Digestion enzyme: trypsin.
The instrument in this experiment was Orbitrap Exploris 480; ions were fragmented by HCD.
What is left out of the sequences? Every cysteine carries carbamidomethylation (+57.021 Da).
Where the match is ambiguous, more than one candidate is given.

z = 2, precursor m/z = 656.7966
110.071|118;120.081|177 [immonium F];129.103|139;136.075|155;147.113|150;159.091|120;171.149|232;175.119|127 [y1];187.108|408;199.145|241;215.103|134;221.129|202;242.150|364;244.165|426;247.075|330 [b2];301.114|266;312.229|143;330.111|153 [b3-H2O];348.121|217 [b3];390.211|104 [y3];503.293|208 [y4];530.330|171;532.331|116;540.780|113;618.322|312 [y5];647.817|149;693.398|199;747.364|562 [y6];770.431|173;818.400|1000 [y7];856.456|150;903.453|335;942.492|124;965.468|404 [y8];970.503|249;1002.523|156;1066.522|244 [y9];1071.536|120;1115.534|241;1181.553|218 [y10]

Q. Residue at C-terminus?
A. Arginine (R).

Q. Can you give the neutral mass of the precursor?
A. 1311.579 Da, from (m/z − 1.00728) × 2.

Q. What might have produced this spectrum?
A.
  MDTFAEDLTNR (99%)